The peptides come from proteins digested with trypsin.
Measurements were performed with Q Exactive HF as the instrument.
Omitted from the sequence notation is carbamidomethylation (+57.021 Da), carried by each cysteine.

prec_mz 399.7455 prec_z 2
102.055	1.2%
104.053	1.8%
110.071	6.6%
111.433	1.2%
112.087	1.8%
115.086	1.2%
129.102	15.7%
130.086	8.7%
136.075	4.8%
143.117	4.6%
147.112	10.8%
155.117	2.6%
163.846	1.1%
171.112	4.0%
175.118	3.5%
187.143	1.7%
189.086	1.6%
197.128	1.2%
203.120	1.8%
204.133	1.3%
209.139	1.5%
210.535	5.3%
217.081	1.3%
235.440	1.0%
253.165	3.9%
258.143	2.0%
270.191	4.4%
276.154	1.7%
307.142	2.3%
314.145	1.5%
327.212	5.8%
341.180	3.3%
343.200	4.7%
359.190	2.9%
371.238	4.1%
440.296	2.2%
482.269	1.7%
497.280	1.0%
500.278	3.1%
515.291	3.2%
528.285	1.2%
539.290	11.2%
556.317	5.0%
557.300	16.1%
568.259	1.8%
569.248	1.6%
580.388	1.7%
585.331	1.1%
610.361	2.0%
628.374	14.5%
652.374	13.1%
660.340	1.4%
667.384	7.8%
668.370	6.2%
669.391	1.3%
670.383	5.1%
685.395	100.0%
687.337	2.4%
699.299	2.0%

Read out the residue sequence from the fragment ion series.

Neutral mass 797.476 Da (precursor m/z 399.7455, 2+).

The y series goes from the C-terminus, and its starting value is water plus a proton (19.018):
y1 147.112: +128.094 = K
y3 359.190: +212.078 = a mass that would fit D + P
y4 515.291: +156.101 = R
y5 628.374: +113.083 = L/I
y6 685.395: +57.021 = G
Delta (MH+ - last y): 113.09 = L/I

The b-ion series, read from the N-terminus, with a start of 1.007 (one proton):
b2 171.112: +170.105 = a mass that would fit A + V, or G + L/I
b4 440.296: +269.184 = a mass that would fit L/I + R
b6 652.374: +212.078 = a mass that would fit D + P
Gap between the last b ion and the whole peptide (MH+, less water): 128.10 = K

That gives LGLR<gap 212.078>K; these steps do not settle the rest. L = Leu or Ile.

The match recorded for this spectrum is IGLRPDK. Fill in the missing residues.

The gap of 212.078 is PD, calculated 212.080.
Its calculated mass is 797.476 Da, and the precursor gives 797.476.

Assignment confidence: firm, 99%
Fragment annotation: y1 = 147.112 | y3 = 359.190 | y4 = 515.291 | y5 = 628.374 | y6 = 685.395 | y6++ = 343.200 | b2 = 171.112 | b4 = 440.296 | b6 = 652.374 | y1-H2O = 129.102 | y1-NH3 = 130.086 | y3-H2O = 341.180 | y4-H2O = 497.280 | y5-H2O = 610.361 | y6-H2O = 667.384 | y6-NH3 = 668.370 | a2 = 143.117 | int LR = 270.191 | int GLR = 327.212 | int LRPD = 482.269 | R-NH3 immonium = 112.087